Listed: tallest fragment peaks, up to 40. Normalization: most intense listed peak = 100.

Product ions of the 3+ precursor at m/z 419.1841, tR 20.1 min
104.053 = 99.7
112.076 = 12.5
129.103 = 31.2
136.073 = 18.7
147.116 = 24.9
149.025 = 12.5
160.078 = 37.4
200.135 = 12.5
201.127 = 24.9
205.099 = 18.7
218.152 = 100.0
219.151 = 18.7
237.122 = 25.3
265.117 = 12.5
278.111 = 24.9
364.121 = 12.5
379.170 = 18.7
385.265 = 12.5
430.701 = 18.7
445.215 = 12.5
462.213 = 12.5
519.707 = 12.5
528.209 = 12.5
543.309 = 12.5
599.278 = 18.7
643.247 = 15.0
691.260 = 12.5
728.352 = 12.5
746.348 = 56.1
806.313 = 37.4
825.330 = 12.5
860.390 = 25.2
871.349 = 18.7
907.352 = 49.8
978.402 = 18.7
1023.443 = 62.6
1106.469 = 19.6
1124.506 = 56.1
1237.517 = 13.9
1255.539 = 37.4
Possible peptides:
  MTYNFHEDAK - 99%
Calculated mass: 1254.5339 Da
Precursor error: -2.7 ppm
Bonds covered: 7 of 9
From protein: Eukaryotic translation initiation factor isoform 4E (LOC101515432, A0A1S2Y2N2)
Neutral mass: 1254.530 Da
Labelled peaks: 218.152 -> y2 +AK; 462.213 -> y4 +ED; 599.278 -> y5 +H; 746.348 -> y6 +F; 860.390 -> y7 +N; 430.701 -> y7++; 1023.443 -> y8 +Y; 1124.506 -> y9 +T; 519.707 -> b8++; 129.103 -> y1-H2O; 201.127 -> y2-NH3; 1106.469 -> y9-H2O; 205.099 -> a2; 1255.539 -> precursor; 237.122 -> int. TY-CO; 265.117 -> int. TY; 104.053 -> immonium M; 136.073 -> immonium Y

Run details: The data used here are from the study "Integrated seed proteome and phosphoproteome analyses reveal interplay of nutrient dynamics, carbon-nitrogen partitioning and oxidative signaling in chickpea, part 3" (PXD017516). Material from Cicer arietinum was analysed. Sample details: material: seed; extract: TiO2 phosphopeptide enrichment. Proteolytic enzyme: trypsin. Instrument: TripleTOF 6600.